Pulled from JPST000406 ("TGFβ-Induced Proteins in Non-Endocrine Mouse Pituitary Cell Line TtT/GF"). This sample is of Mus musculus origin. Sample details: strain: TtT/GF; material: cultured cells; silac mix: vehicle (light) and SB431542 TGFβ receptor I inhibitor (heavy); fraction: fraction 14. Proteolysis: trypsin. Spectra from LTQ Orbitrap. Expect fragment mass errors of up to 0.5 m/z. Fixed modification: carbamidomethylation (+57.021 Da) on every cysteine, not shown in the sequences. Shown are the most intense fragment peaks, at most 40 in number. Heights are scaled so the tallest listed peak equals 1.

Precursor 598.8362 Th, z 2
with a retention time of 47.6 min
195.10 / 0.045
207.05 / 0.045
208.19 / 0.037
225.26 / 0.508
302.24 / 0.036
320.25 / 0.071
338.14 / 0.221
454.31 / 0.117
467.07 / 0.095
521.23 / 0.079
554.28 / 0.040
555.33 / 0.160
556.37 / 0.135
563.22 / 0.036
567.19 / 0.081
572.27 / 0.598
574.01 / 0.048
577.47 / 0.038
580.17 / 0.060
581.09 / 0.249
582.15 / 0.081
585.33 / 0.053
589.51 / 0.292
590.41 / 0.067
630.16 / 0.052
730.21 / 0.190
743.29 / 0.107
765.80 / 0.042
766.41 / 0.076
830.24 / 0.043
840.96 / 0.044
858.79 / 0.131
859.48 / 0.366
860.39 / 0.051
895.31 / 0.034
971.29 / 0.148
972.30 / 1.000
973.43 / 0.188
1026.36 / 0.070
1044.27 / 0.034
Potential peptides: {"SHLEYLSTLK(+6)": "near certain"}
Formula: C48[13C]6H87N13O17
Calculated mass: 1195.6544 Da
Precursor mass error: +2.9 ppm
Intensity explained: 64%
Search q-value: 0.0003
Protein's organism: Mus musculus
Assigned peaks: 207.05 = b2-H2O, 225.26 = b2, 320.25 = b3-H2O, 338.14 = b3, 454.31 = y4, 467.07 = b4, 555.33 = y9^2, 567.19 = y5, 589.51 = precursor-H2O^2, 630.16 = b5, 730.21 = y6, 743.29 = b6, 830.24 = b7, 859.48 = y7, 860.39 = y7 isotope, 972.30 = y8, 973.43 = y8 isotope, 1026.36 = b9-H2O, 1044.27 = b9